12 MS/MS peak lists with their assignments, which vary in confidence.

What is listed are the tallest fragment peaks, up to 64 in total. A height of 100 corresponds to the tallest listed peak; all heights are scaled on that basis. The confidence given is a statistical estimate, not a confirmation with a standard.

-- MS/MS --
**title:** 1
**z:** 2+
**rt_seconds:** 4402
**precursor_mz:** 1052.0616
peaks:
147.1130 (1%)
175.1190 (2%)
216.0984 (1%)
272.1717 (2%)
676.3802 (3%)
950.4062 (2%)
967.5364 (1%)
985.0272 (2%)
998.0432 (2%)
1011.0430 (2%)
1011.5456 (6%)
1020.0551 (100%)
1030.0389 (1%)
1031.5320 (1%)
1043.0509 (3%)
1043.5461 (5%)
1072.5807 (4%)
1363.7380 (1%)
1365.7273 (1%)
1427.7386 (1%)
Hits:
1. NTLTNIAM(+15.99)RPGLEGYALPR: 90%
Error: +6.8 ppm
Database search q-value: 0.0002
Protein: DNA replication licensing factor MCM5 (MCM5, P33992)
Order not fixed by the main ion series: N1-T2, L3-R9, P10-E13, G14-L17
Peak identities: 1020.0551 is parent-CH4SO++, 1043.5461 is parent-NH3++, 1072.5807 is y10, 676.3802 is y6, 1043.0509 is parent-H2O++, 272.1717 is y2, 175.1190 is y1, 1363.7380 is b13-CH4SO, 967.5364 is b9-CH4SO, 216.0984 is b2, 1031.5320 is b9, 1427.7386 is b13

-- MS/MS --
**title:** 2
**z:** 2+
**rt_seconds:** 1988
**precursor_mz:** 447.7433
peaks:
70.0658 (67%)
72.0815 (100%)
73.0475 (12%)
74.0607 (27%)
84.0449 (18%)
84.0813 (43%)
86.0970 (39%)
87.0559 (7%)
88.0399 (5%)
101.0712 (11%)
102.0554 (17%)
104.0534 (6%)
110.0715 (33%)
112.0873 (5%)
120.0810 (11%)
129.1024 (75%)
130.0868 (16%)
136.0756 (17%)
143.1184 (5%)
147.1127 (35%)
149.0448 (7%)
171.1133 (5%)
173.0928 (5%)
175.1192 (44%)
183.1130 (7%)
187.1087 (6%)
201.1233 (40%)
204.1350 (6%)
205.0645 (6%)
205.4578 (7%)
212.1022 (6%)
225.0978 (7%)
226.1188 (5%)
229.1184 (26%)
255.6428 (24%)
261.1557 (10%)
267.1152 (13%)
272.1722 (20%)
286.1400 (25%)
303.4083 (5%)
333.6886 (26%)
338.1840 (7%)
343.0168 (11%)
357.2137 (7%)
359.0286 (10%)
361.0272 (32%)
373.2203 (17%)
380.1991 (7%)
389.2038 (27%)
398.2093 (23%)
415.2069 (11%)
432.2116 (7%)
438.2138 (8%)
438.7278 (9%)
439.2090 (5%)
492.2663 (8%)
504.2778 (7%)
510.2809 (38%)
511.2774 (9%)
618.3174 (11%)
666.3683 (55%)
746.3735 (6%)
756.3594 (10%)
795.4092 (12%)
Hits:
1. VEGVHTPR: 99%
Error: +0.1 ppm
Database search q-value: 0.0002
Protein: Phosphofurin acidic cluster sorting protein 1 (PACS1, Q6VY07)
Order not fixed by the main ion series: none
Peak identities: 72.0815 is Imm-V, 70.0658 is Imm-P, 666.3683 is y6, 175.1192 is y1, 201.1233 is a2, 510.2809 is y4, 110.0715 is Imm-H, 74.0607 is Imm-T, 389.2038 is y7-H2O++, 229.1184 is b2, 333.6886 is y6++, 286.1400 is b3, 255.6428 is y4++, 398.2093 is y7++, 272.1722 is y2, 84.0449 is Imm-E-H2O, 102.0554 is Imm-E, 373.2203 is y3, 795.4092 is y7, 492.2663 is y4-H2O, 338.1840 is VHT internal, 112.0873 is Imm-R-NH3

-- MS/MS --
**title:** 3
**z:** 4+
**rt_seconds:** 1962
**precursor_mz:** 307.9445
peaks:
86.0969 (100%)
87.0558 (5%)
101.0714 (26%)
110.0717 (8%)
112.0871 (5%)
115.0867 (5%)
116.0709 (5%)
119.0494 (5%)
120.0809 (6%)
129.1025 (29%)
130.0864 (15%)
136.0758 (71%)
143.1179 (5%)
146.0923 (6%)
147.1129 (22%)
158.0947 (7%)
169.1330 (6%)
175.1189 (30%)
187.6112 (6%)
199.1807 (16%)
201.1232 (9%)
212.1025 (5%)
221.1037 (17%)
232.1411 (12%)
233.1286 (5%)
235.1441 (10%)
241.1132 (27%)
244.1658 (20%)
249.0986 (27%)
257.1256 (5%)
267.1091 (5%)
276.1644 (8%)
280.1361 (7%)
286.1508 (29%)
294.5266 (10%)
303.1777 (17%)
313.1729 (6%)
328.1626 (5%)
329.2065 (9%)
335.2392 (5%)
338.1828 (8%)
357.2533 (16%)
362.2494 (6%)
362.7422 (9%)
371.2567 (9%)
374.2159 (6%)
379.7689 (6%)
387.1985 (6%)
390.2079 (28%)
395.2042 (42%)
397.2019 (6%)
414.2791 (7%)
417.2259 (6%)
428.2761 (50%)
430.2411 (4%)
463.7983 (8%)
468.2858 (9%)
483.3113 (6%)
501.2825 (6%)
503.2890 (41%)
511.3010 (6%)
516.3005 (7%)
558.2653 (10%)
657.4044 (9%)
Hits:
1. LLPYIVGVAQR: 80%
Peak identities: 86.0969 is Imm-L/I, 136.0758 is Imm-Y, 175.1189 is y1, 286.1508 is y2-NH3, 101.0714 is Imm-Q, 303.1777 is y2, 199.1807 is a2, 158.0947 is y1-NH3, 374.2159 is y3, 187.6112 is y3++, 112.0871 is Imm-R-NH3

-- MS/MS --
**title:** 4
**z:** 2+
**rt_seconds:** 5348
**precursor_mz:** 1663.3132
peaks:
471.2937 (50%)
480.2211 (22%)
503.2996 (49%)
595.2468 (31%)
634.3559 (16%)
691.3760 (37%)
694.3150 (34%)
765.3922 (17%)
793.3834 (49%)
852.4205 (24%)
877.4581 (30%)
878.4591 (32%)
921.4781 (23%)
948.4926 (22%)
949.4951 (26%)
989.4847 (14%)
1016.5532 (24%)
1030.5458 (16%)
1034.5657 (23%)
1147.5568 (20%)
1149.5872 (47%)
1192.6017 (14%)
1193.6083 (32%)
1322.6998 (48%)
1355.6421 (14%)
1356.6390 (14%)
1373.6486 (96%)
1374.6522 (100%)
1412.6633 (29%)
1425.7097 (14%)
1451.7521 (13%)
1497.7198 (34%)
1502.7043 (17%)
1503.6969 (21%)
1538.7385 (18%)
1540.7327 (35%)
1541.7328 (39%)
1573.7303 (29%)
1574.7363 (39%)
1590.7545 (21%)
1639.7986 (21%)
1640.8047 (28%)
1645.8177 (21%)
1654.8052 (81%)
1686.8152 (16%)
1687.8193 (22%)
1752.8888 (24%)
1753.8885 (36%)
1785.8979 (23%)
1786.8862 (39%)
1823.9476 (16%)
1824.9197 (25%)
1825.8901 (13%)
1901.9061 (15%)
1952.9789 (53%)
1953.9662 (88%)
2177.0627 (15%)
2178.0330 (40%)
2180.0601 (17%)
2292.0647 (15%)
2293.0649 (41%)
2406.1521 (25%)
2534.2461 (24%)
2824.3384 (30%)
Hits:
1. HLNDDVVKIDFEDVIAEPEGTHSFDGIWK: 99%
Error: +5.4 ppm
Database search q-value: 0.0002
Protein: Caveolin-1 (CAV1, Q03135)
Order not fixed by the main ion series: H1-D4, F11-E12, P18-E19, G20-T21, F24-D25, G26-K29
Peak identities: 1374.6522 is y12 isotope, 1373.6486 is y12, 1953.9662 is b17 isotope, 1654.8052 is parent-NH3++, 1952.9789 is b17, 503.2996 is y4, 793.3834 is b7, 1149.5872 is b10, 2293.0649 is y20 isotope, 1541.7328 is b13 isotope, 1786.8862 is y16 isotope, 1574.7363 is y14 isotope, 1753.8885 is b15 isotope, 1540.7327 is b13, 694.3150 is b6, 595.2468 is b5, 1573.7303 is y14, 1640.8047 is b14 isotope, 1016.5532 is b9-H2O, 852.4205 is y7, 1752.8888 is b15, 1785.8979 is y16, 1034.5657 is b9, 921.4781 is b8, 1687.8193 is y15 isotope, 480.2211 is b4, 1503.6969 is y13 isotope, 1639.7986 is b14, 1147.5568 is y10, 1502.7043 is y13, 765.3922 is y6, 1823.9476 is b16, 1686.8152 is y15, 2292.0647 is y20, 1356.6390 is y12-NH3, 1425.7097 is b12, 989.4847 is y8, 1355.6421 is y12-H2O

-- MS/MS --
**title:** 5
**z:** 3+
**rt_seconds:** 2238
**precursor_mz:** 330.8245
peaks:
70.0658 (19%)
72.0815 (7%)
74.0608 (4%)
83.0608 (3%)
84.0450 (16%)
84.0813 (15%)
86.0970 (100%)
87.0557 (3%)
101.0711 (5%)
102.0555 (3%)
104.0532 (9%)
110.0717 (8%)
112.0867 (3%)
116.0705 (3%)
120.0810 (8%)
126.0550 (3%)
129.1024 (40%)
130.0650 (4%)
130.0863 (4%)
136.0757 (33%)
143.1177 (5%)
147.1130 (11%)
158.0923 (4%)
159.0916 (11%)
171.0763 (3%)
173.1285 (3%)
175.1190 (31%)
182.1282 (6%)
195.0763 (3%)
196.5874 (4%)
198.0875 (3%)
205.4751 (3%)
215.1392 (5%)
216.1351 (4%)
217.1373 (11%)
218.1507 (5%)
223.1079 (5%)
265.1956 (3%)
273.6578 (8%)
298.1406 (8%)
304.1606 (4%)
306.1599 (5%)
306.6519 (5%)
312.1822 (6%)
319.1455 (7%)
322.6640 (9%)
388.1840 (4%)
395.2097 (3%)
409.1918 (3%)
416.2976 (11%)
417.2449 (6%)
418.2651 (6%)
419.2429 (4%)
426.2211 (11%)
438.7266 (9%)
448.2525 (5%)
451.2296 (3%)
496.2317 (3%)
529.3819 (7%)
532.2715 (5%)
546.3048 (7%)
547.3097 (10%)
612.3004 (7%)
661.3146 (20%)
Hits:
1. QSYWNHR: 99%
Error: +4.9 ppm
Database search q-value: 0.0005
Protein: Chromodomain-helicase-DNA-binding protein 4 (CHD4, Q14839)
Order not fixed by the main ion series: Q1-S2
Peak identities: 136.0757 is Imm-Y, 175.1190 is y1, 84.0450 is Imm-Q-NH3, 159.0916 is Imm-W, 426.2211 is y3, 298.1406 is y4-NH3++, 110.0717 is Imm-H, 612.3004 is y4, 312.1822 is y2, 101.0711 is a1, 306.6519 is y4++, 158.0923 is y1-NH3, 388.1840 is y5++, 87.0557 is Imm-N, 409.1918 is y3-NH3, 198.0875 is b2-H2O, 112.0867 is Imm-R-NH3

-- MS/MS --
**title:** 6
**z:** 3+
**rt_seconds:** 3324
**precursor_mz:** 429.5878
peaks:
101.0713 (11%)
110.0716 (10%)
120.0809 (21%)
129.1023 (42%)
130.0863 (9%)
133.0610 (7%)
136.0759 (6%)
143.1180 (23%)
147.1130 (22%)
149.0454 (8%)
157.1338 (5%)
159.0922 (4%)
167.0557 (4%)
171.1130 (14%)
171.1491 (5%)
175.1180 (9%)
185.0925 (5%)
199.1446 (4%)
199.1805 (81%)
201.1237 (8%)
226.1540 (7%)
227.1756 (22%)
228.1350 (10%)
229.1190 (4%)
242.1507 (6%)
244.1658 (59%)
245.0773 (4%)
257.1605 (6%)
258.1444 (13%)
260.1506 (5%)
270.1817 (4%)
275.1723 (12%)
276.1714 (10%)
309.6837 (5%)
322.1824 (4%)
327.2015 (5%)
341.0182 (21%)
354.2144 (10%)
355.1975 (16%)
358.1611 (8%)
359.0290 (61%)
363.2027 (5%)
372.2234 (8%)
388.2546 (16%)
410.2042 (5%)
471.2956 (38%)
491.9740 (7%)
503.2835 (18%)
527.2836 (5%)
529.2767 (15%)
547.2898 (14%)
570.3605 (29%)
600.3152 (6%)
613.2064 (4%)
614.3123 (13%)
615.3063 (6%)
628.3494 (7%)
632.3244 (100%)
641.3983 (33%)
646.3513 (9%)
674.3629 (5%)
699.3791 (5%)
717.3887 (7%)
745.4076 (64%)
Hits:
1. FKSPSVAVVQPK: 99%
Error: +1.7 ppm
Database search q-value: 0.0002
Protein: Electrogenic aspartate/glutamate antiporter SLC25A12, mitochondrial (SLC25A12, O75746)
Order not fixed by the main ion series: F1-K2, P4-S5
Peak identities: 244.1658 is y2, 129.1023 is y1-H2O, 471.2956 is y4, 641.3983 is y6, 570.3605 is y5, 147.1130 is y1, 120.0809 is Imm-F, 355.1975 is y3-NH3, 529.2767 is b5-H2O, 547.2898 is b5, 258.1444 is SVA internal, 101.0713 is Imm-Q, 354.2144 is y3-H2O, 276.1714 is b2, 130.0863 is y1-NH3, 646.3513 is b6, 372.2234 is y3, 226.1540 is y2-H2O, 717.3887 is b7, 628.3494 is b6-H2O, 363.2027 is b3, 699.3791 is b7-H2O, 327.2015 is VVQ internal, 270.1817 is VAV internal

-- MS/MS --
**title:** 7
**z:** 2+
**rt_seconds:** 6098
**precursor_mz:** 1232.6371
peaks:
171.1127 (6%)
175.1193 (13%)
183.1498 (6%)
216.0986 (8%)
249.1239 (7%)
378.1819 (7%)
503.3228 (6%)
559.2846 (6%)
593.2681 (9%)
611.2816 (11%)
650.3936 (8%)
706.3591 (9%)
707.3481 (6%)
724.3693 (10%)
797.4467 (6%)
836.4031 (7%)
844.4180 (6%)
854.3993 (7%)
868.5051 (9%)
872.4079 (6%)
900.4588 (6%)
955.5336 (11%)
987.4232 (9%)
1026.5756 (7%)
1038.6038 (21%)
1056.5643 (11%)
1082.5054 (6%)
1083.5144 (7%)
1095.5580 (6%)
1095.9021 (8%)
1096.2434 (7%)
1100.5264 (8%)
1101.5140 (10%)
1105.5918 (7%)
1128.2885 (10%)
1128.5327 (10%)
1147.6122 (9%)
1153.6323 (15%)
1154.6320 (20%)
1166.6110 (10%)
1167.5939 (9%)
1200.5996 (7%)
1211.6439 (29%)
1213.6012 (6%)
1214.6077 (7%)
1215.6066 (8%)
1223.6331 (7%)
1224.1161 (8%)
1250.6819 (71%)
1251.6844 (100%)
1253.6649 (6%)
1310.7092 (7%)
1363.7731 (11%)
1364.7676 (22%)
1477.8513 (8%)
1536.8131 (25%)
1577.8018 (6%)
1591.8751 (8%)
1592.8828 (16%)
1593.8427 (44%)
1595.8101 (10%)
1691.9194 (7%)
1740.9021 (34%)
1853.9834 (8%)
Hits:
1. FTFSQIFGPEVGQASFFNLTVK: 99%
Error: +4.9 ppm
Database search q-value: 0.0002
Protein: Kinesin-like protein KIF20A (KIF20A, O95235)
Order not fixed by the main ion series: F1-T2, F3-Q5, P9-E10, F16-K22
Peak identities: 1593.8427 is y15, 1740.9021 is y16, 1211.6439 is y11, 1536.8131 is y14, 1154.6320 is y10, 955.5336 is y8, 611.2816 is b5, 724.3693 is b6, 706.3591 is b6-H2O, 868.5051 is y7, 593.2681 is b5-H2O, 1224.1161 is parent-NH3++, 1853.9834 is y17, 378.1819 is b3-H2O, 1310.7092 is y12, 854.3993 is b7-NH3, 249.1239 is b2, 1026.5756 is y9, 1223.6331 is parent-H2O++, 707.3481 is b6-NH3

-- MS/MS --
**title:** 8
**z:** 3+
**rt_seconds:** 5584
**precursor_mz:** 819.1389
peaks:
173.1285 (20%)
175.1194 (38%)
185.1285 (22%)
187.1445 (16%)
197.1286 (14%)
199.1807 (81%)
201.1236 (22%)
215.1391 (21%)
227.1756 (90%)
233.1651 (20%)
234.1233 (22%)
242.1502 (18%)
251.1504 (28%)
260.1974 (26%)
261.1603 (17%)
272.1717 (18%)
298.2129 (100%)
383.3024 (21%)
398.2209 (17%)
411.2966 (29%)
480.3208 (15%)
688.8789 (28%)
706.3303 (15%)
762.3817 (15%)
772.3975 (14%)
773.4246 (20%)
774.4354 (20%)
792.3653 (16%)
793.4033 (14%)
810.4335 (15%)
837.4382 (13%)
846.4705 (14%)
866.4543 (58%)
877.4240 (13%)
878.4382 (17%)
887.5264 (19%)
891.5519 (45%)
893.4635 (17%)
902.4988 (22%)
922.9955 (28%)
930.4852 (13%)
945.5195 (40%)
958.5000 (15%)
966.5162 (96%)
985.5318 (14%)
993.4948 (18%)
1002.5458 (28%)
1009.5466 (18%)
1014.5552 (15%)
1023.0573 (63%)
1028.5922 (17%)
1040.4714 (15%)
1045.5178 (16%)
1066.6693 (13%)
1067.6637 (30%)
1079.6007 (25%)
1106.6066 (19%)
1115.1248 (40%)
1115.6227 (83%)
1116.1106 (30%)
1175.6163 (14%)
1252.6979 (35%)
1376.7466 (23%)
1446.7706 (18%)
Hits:
1. LLALLSLGEVGHHIDLSGQLELK: 99%
Error: +4.2 ppm
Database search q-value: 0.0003
Protein: Cullin-associated NEDD8-dissociated protein 1 (CAND1, Q86VP6)
Order not fixed by the main ion series: G8-E9, G11-H12, S17-E21, L22-K23
Peak identities: 298.2129 is b3, 966.5162 is y18++, 227.1756 is b2, 1115.6227 is y10, 199.1807 is a2, 1023.0573 is y19++, 866.4543 is y16++, 1115.1248 is y21++, 1252.6979 is y11, 411.2966 is b4, 251.1504 is HI internal, 1002.5458 is y9, 922.9955 is y17++, 260.1974 is y2, 1079.6007 is y20++, 201.1236 is LS internal, 185.1285 is LA internal, 383.3024 is a4, 173.1285 is LS-CO internal, 774.4354 is y7, 773.4246 is y14++, 1106.6066 is y21-NH3++, 887.5264 is y8, 1446.7706 is y13, 242.1502 is QL internal, 1014.5552 is y19-NH3++, 985.5318 is y9-NH3

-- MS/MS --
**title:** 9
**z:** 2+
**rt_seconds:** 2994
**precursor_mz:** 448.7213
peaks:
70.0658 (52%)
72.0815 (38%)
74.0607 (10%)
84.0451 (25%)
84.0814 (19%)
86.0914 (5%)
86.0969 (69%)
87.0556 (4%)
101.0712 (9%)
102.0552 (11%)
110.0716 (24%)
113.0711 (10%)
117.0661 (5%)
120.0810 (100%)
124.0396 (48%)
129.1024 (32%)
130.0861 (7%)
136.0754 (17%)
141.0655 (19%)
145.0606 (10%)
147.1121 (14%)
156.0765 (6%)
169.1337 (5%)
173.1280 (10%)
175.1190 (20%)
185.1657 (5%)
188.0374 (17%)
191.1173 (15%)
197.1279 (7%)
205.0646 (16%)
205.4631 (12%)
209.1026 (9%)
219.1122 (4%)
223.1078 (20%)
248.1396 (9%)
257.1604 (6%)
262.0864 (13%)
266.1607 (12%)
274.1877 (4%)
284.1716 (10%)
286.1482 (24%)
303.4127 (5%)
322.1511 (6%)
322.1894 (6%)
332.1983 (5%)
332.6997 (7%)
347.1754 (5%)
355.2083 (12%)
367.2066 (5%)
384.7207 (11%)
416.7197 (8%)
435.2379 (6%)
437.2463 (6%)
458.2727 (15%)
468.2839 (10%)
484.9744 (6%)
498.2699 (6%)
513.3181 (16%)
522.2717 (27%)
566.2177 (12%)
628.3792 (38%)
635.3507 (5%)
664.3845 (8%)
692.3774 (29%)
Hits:
1. GM(+15.99)GLSLM(+15.99)R: 99%
Error: +2.8 ppm
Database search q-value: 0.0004
Protein: Fatty acid synthase (FASN, P49327)
Order not fixed by the main ion series: G1-M2
Peak identities: 86.0969 is Imm-L/I, 628.3792 is y6-CH4SO, 692.3774 is y6, 522.2717 is y4, 175.1190 is y1, 141.0655 is b2-CH4SO, 205.0646 is b2, 458.2727 is y4-CH4SO, 262.0864 is b3, 416.7197 is parent-CH4SO++, 322.1511 is y2, 435.2379 is y3, 635.3507 is y5

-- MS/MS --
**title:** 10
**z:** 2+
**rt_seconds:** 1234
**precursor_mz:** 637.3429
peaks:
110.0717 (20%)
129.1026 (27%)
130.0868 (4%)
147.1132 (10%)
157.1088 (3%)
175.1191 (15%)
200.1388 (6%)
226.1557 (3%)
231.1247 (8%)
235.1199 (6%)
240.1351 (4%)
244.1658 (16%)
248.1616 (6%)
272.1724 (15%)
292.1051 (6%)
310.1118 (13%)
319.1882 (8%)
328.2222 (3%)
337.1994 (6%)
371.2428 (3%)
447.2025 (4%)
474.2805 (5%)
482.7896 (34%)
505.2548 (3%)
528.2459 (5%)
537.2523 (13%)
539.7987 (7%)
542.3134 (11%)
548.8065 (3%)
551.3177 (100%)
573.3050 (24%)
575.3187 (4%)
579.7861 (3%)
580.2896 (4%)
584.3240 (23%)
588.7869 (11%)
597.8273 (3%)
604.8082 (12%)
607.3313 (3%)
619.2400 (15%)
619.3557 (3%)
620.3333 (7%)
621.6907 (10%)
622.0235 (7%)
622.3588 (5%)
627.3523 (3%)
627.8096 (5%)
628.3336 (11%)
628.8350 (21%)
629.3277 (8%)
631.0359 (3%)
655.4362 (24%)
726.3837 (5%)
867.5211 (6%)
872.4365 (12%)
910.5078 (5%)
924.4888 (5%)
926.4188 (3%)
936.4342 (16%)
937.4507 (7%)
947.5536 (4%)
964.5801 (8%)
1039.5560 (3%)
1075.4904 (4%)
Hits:
1. GDHPPDKRPVR: 99%
Error: +2.0 ppm
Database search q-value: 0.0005
Protein: Germinal-center associated nuclear protein (MCM3AP, O60318)
Order not fixed by the main ion series: G1-D2, P5-D6, K7-R8, P9-V10
Peak identities: 551.3177 is y9++, 482.7896 is y8++, 655.4362 is y5, 628.8350 is parent-NH3++, 110.0717 is Imm-H, 175.1191 is y1, 619.2400 is b6, 310.1118 is b3, 628.3336 is parent-H2O++, 542.3134 is y9-H2O++, 964.5801 is y8, 292.1051 is b3-H2O, 867.5211 is y7, 235.1199 is HP internal, 474.2805 is y8-NH3++, 447.2025 is DHPP internal, 947.5536 is y8-NH3, 371.2428 is y3, 328.2222 is y5++, 157.1088 is y1-H2O

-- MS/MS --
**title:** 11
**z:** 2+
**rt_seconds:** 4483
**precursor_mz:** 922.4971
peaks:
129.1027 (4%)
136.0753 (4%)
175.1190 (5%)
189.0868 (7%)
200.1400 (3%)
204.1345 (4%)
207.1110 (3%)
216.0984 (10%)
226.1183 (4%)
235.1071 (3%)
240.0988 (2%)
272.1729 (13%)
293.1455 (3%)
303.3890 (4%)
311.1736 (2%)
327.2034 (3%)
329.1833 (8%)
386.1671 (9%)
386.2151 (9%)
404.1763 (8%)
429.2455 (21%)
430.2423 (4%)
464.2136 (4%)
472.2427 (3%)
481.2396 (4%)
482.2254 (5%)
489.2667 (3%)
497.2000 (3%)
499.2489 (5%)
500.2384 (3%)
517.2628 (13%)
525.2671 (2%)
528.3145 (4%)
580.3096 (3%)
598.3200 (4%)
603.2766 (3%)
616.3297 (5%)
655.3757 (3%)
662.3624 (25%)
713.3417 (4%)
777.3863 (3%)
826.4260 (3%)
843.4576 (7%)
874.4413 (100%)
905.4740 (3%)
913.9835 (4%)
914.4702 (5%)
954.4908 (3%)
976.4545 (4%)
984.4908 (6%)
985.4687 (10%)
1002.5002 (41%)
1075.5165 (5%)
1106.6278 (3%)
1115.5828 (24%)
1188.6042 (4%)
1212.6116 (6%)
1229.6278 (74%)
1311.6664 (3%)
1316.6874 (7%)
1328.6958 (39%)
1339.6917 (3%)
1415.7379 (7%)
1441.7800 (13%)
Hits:
1. AYFDLQTHVIQVPQGK: 90%
Error: +9.1 ppm
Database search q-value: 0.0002
Protein: PHD finger protein 10 (PHF10, Q8WUB8)
Order not fixed by the main ion series: A1-Y2, F3-D4, L5-Q6, T7-H8, P13-Q14, G15-K16
Peak identities: 429.2455 is y4, 1415.7379 is b12, 1075.5165 is b9, 913.9835 is parent-NH3++, 136.0753 is Imm-Y, 129.1027 is y1-H2O, 976.4545 is b8, 204.1345 is y2, 528.3145 is y5, 1188.6042 is b10, 207.1110 is a2, 1106.6278 is y10, 235.1071 is b2, 497.2000 is b4

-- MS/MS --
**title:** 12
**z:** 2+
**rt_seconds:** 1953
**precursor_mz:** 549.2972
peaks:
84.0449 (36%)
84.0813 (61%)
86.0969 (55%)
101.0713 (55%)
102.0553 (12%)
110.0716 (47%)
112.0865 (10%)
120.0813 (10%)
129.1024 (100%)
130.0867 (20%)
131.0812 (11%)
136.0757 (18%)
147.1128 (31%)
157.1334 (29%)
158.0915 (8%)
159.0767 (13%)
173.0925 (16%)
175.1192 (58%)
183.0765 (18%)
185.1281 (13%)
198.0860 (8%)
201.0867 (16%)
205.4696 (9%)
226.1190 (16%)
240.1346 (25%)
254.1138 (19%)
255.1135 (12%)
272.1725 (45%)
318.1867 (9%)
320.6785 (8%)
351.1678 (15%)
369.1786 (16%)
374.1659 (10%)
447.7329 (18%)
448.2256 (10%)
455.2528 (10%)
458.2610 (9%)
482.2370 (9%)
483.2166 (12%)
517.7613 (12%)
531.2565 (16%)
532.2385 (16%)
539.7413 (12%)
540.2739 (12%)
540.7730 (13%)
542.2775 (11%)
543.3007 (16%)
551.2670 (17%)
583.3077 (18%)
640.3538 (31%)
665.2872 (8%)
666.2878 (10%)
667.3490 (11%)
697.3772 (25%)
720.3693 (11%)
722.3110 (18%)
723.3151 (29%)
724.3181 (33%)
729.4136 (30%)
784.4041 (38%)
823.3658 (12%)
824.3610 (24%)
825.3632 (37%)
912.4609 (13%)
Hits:
1. (-17.03)-QKEEPKEVK: 45%
Peak identities: 129.1024 is y1-H2O, 84.0813 is Imm-K-NH3, 101.0713 is Imm-Q, 84.0449 is a1, 147.1128 is y1, 729.4136 is y6, 240.1346 is b2, 130.0867 is y1-NH3, 369.1786 is b3, 351.1678 is b3-H2O, 540.7730 is parent-NH3++, 102.0553 is Imm-E

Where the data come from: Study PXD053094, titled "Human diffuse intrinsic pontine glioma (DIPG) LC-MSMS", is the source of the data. This one is from Homo sapiens. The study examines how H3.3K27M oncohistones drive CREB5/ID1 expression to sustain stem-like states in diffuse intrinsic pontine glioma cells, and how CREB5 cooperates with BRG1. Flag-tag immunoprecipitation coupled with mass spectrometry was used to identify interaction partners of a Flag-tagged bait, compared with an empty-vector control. Sample details: material: anti-Flag immunoprecipitate from whole-cell lysate; extract: Flag affinity pull-down, SDS-PAGE gel bands. Protein cleavage by trypsin. For these measurements the instrument was Q Exactive HF and fragmentation was done by HCD.